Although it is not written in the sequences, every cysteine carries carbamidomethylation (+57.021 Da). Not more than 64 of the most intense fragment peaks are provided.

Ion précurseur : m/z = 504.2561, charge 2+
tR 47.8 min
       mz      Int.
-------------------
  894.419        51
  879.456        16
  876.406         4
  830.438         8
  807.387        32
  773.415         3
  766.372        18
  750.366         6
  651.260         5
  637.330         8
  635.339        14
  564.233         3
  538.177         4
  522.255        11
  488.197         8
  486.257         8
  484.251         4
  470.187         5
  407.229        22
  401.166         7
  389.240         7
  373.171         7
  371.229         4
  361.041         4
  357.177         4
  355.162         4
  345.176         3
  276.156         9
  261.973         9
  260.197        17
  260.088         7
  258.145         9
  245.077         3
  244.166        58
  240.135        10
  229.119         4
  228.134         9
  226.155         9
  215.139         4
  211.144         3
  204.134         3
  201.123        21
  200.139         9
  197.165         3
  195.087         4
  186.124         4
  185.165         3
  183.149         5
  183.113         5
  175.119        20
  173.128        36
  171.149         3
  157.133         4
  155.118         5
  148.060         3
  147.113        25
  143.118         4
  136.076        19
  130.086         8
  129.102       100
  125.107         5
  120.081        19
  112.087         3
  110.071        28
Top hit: LSGDIDYPK
Assignment confidence: 0.99
Calculated monoisotopic mass: 1006.4971 Da | Mass error: +0.5 ppm | Explained intensity: 63% | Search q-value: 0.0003
Fragment ions: 147.113 y1 +K | 244.166 y2 +P | 407.229 y3 +Y | 522.255 y4 +D | 635.339 y5 +I | 750.366 y6 +D | 807.387 y7 +G | 894.419 y8 +S | 201.123 b2 +LS | 258.145 b3 +G | 373.171 b4 +D | 486.257 b5 +I | 129.102 y1-H2O | 130.086 y1-NH3 | 226.155 y2-H2O | 876.406 y8-H2O | 183.113 b2-H2O | 240.135 b3-H2O | 355.162 b4-H2O | 173.128 a2 | 345.176 a4 | 229.119 int(DI) | 260.088 int(SGD) | 401.166 int(GDID) | 136.076 immonium Y

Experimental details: enzyme=trypsin. Peptides were fragmented with HCD and the spectra were recorded on Orbitrap Exploris 480.